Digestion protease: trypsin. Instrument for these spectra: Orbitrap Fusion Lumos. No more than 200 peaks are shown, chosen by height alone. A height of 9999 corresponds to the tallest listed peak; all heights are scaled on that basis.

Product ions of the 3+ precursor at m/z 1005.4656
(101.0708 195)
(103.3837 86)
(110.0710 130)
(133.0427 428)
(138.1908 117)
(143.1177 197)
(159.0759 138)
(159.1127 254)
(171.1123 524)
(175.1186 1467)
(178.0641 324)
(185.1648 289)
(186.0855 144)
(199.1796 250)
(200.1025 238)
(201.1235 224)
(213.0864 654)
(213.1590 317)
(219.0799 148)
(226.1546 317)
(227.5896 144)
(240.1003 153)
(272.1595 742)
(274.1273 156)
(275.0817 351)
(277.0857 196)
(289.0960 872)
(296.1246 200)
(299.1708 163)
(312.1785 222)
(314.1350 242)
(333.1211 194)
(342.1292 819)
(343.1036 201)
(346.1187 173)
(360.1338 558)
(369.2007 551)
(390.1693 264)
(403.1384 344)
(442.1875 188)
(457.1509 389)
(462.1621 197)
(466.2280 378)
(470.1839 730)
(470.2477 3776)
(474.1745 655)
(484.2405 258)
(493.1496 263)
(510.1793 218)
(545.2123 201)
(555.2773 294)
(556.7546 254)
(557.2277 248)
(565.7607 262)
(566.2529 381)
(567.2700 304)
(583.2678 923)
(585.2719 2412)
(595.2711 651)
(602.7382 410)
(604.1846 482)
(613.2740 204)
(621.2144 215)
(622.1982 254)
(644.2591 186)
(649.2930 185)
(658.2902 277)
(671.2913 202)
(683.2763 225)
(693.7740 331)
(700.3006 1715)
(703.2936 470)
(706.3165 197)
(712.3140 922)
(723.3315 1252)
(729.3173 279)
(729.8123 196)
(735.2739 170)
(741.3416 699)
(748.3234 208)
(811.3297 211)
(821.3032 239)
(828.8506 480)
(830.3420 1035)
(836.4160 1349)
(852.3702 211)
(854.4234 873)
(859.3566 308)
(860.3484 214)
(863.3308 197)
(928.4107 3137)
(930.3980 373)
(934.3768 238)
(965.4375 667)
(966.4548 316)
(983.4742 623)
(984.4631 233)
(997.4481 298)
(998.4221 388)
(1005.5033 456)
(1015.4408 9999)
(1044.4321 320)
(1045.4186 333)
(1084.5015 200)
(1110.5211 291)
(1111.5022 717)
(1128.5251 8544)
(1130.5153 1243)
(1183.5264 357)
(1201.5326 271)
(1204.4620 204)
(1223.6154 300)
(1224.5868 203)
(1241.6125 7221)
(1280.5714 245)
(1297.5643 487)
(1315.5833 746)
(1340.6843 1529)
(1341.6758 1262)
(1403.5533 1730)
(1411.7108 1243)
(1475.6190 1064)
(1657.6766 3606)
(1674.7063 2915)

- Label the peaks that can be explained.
  175.1186 = y1 +R | 312.1785 = y2 +H | 369.2007 = y3 +G | 470.2477 = y4 +T | 585.2719 = y5 +D | 700.3006 = y6 +D | 928.4107 = y8 +VE | 1015.4408 = y9 +S | 1128.5251 = y10 +L | 1241.6125 = y11 +I | 1340.6843 = y12 +V | 1411.7108 = y13 +A | 171.1123 = b2 +LG | 272.1595 = b3 +T | 484.2405 = b5 +PD | 613.2740 = b6 +E | 741.3416 = b7 +Q | 854.4234 = b8 +L | 983.4742 = b9 +E | 1130.5153 = b10 +M[Oxidation] | 1201.5326 = b11 +A | 1315.5833 = b12 +N | 1475.6190 = b13 +C[Carbamidomethyl] | 1674.7063 = b15 +QA | 567.2700 = y5-H2O | 683.2763 = y6-NH3 | 811.3297 = y7-H2O | 998.4221 = y9-NH3 | 1110.5211 = y10-H2O | 1111.5022 = y10-NH3 | 1223.6154 = y11-H2O | 1224.5868 = y11-NH3 | 466.2280 = b5-H2O | 595.2711 = b6-H2O | 723.3315 = b7-H2O | 836.4160 = b8-H2O | 966.4548 = b9-NH3 | 1183.5264 = b11-H2O | 1297.5643 = b12-H2O | 1657.6766 = b15-NH3 | 143.1177 = a2 | 159.0759 = GT internal | 185.1648 = VI-CO internal | 186.0855 = AN internal | 200.1025 = QA internal | 201.1235 = LS internal | 213.0864 = PD internal | 213.1590 = VI internal | 219.0799 = M[Oxidation]A internal | 275.0817 = NC[Carbamidomethyl] internal | 277.0857 = EM[Oxidation] internal | 289.0960 = C[Carbamidomethyl]Q internal | 296.1246 = TPD-H2O internal | 299.1708 = QAV internal | 314.1350 = TPD internal | 333.1211 = M[Oxidation]AN internal | 342.1292 = PDE internal | 346.1187 = ANC[Carbamidomethyl] internal | 360.1338 = C[Carbamidomethyl]QA internal | 390.1693 = LEM[Oxidation] internal | 403.1384 = NC[Carbamidomethyl]Q internal | 462.1621 = EM[Oxidation]AN internal | 474.1745 = ANC[Carbamidomethyl]Q internal | 493.1496 = M[Oxidation]ANC[Carbamidomethyl] internal | 583.2678 = PDEQL internal | 712.3140 = PDEQLE internal | 101.0708 = immonium Q | 110.0710 = immonium H | 133.0427 = immonium C(cam)

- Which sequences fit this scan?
    LGTPDEQLEM[Oxidation]ANC[Carbamidomethyl]QAVILSVEDDTGHR (0.99)

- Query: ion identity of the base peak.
  The peak at m/z 1015.4408 is assigned to y9, which represents the last 9 residues (SVEDDTGHR), charge 1+.

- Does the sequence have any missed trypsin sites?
  None.